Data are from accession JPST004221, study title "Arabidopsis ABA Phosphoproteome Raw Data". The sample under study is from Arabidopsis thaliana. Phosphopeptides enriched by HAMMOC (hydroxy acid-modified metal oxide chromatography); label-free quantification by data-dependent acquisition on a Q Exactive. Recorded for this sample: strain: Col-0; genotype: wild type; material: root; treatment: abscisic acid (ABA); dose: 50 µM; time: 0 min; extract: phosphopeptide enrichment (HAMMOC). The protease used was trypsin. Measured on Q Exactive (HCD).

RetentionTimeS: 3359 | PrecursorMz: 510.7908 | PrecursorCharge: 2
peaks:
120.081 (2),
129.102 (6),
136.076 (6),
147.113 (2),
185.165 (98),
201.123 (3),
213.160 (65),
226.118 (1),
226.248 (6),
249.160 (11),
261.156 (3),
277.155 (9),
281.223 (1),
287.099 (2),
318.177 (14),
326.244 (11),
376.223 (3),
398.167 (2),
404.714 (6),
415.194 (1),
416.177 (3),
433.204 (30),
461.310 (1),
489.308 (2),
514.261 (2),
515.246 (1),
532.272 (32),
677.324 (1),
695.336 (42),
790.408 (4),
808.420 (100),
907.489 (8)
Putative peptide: LVLYVN(deam)GNK, 99%
Mods: deamidation on N6
Elemental formula: C47H77N11O14
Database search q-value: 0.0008
Precursor neutral mass: 1019.567 Da
Fragment assignments: {"147.113": "y1", "261.156": "y2", "318.177": "y3", "433.204": "y4", "532.272": "y5", "695.336": "y6", "808.420": "y7", "404.714": "y7 2+", "907.489": "y8", "213.160": "b2", "326.244": "b3", "489.308": "b4", "129.102": "y1-H2O", "415.194": "y4-H2O", "416.177": "y4-NH3", "515.246": "y5-NH3", "185.165": "a2", "461.310": "a4", "249.160": "int. LY-CO", "277.155": "int. LY", "287.099": "int. N(deam)GN", "376.223": "int. VLY", "136.076": "Imm-Y"}